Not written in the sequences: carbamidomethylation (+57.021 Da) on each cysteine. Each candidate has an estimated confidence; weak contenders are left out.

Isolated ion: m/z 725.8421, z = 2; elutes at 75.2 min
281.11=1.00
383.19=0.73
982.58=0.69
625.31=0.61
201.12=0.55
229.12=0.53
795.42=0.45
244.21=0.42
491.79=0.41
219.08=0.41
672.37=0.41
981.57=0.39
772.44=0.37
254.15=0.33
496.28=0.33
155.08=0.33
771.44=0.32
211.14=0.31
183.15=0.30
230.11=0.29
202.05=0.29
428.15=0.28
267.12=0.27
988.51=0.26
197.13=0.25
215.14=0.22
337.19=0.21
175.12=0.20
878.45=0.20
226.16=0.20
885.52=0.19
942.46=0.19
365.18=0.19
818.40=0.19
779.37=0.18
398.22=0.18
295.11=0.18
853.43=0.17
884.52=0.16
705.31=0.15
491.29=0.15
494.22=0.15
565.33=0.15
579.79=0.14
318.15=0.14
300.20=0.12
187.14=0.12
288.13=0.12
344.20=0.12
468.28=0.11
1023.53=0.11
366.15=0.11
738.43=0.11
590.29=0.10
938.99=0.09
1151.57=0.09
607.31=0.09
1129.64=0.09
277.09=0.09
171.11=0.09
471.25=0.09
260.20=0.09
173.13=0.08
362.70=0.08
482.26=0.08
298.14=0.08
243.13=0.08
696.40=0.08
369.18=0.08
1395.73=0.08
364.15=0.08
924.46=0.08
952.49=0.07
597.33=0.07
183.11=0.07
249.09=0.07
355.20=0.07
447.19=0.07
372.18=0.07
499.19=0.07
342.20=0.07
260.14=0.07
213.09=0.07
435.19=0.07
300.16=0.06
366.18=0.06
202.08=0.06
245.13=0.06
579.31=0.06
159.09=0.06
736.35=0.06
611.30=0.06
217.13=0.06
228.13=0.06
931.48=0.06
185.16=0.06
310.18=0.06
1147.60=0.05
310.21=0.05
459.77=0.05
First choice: VEPGVELEVAM(+15.99)FD
Confidence: 99%
PTMs: oxidation on M11; Calculated monoisotopic mass: 1449.6697 Da; Precursor error: -0.1 ppm; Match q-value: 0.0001; Observed mass: 1449.670 Da; Stretches of unproven order: V1-E2, P3-G4, L7-E8, F12-D13
Fragment annotation:
a2	201.12
b2	229.12
internal PGV	254.15
y2	281.11
internal EVA	300.16
internal VAM(+15.99)	318.15
internal VEL	342.20
a4	355.20
y3-CH4SO	364.15
b4-H2O	365.18
internal AM(+15.99)F	366.15
internal ELE	372.18
b4	383.19
y3	428.15
y4-CH4SO	435.19
internal EVAM(+15.99)	447.19
internal VELE	471.25
b5	482.26
internal PGVEL	496.28
y4	499.19
b6	611.30
internal PGVELE	625.31
b8	853.43
b9	952.49
b10	1023.53
Likely interfering peptide: HFGALVLTTSYGILDNTEAR/3 at m/z 726.71, with y1 175.12, y5 590.29, y6 705.31, b7 738.43, y7 818.40, y8 931.48, y9 988.51, y10 1151.57

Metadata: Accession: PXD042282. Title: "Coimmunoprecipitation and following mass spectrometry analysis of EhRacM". Taxon: Entamoeba histolytica HM-1:IMSS. Experimental condition: strain: HM-1:IMSS; material: trophozoites; genotype: HA-EhRacM overexpression; treatment: DSP crosslinking; medium: BIS medium; extract: anti-HA co-immunoprecipitation eluate. Cleavage enzyme: trypsin. Tandem mass spectra were obtained on Orbitrap Fusion Lumos.